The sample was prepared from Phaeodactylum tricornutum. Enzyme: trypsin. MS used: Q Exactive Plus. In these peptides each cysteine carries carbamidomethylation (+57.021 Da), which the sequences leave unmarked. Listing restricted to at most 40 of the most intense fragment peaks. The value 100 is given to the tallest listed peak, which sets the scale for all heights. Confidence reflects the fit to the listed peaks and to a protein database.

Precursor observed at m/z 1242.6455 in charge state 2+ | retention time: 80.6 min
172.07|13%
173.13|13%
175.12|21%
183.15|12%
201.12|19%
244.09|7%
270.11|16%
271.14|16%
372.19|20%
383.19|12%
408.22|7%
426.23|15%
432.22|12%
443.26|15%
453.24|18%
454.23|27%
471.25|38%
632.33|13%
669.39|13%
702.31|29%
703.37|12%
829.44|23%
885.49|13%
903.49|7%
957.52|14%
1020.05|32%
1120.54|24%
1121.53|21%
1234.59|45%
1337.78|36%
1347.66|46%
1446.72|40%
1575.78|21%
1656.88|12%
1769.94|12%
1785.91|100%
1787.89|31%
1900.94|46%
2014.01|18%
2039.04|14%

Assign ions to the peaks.
- 175.12: y1 +R
- 432.22: y3 +QE
- 632.33: y5 +SL
- 703.37: y6 +A
- 903.49: y8 +SL
- 1120.54: y10 +GC
- 1234.59: y11 +N
- 1347.66: y12 +I
- 1446.72: y13 +V
- 1575.78: y14 +E
- 1785.91: y16 +PL
- 1900.94: y17 +D
- 2014.01: y18 +I
- 201.12: b2 +SL
- 372.19: b4 +GN
- 471.25: b5 +V
- 885.49: y8-H2O
- 453.24: b5-H2O
- 454.23: b5-NH3
- 173.13: a2
- 443.26: a5
- 172.07: int GN
- 271.14: int GNV

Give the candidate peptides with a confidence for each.
SLGNVIDPLEVINGCSLASLQER 0.99

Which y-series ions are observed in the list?
y1, y3, y5, y6, y8, y10, y11, y12, y13, y14, y16, y17 and y18.

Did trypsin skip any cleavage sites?
No, none.

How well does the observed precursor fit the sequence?
Using the theoretical m/z of 1242.6418, one obtains an error of +3.0 ppm.